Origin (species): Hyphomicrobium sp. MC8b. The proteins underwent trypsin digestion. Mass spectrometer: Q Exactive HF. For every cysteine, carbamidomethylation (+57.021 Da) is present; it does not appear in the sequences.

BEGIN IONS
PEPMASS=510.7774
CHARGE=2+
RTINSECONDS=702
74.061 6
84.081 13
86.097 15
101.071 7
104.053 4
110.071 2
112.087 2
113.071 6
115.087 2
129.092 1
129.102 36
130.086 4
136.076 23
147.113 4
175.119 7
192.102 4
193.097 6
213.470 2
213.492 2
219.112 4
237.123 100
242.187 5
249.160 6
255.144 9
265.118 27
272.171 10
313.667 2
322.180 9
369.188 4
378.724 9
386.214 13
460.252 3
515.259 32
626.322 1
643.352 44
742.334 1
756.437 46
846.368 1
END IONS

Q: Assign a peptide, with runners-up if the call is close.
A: TYLKENPR
Confidence: 99%

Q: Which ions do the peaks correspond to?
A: 175.119 [y1]; 272.171 [y2]; 386.214 [y3]; 515.259 [y4]; 643.352 [y5]; 322.180 [y5++]; 756.437 [y6]; 378.724 [y6++]; 460.252 [y7++]; 265.118 [b2]; 255.144 [y2-NH3]; 369.188 [y3-NH3]; 626.322 [y5-NH3]; 313.667 [y5-NH3++]; 74.061 [a1]; 237.123 [a2]; 242.187 [int(LK)]; 84.081 [Imm-K-NH3]; 86.097 [Imm-L/I]; 112.087 [Imm-R-NH3]; 136.076 [Imm-Y]

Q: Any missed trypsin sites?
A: The count is 1, after K4.

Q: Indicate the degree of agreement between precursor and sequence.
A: Calculation gives m/z 510.7773, hence an error of +0.2 ppm.

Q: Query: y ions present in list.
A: y1, y2, y3, y4, y5, y6 and y7.

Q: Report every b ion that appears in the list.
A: b2.